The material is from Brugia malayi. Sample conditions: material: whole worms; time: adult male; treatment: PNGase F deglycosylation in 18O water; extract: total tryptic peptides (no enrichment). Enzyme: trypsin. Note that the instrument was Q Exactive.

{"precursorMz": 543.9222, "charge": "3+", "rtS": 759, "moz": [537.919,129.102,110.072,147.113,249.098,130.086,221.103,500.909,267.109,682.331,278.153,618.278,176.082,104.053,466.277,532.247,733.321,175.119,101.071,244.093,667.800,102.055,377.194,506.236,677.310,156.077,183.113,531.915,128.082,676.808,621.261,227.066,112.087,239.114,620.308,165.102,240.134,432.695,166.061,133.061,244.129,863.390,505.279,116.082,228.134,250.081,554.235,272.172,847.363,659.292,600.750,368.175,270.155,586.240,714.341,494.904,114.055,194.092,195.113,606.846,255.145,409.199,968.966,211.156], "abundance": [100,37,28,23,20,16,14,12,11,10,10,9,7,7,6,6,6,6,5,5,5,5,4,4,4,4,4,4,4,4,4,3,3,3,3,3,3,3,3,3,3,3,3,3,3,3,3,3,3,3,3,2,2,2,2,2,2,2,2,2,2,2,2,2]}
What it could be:
#1 EHKEDKDQDQVMK (99%)
Modifications: none
Chemical formula: C66H108N20O26S
Protein match: BMA-NLP-16, isoform b (Bma-nlp-16, A0A1P6CHE5)
Residues: 215-227
Protein's organism: Brugia malayi
Neutral mass: 1628.745 Da
Residues whose order the peaks leave open: E4-K6, D7-Q8, Q10-V11
Ion assignments: immonium Q = 101.071, a1 = 102.055, immonium M = 104.053, immonium H = 110.072, y1-18 = 129.102, y1-17 = 130.086, y1 = 147.113, int(QV) = 228.134, a2 = 239.114, int(DQ) = 244.093, int(DK) = 244.129, b2-18 = 249.098, b2 = 267.109, y2 = 278.153, b3-18 = 377.194, b7-18(2+) = 432.695, y12(3+) = 500.909, y4 = 505.279, b4-18 = 506.236, parent-18(3+) = 537.919, b9-18(2+) = 554.235, y10(2+) = 618.278, y5 = 620.308, b5-18 = 621.261, b11-18(2+) = 667.800, b11(2+) = 676.808, b11(2+) M+1 = 677.310, y11(2+) = 682.331, b12-18(2+) = 733.321, y7 = 863.390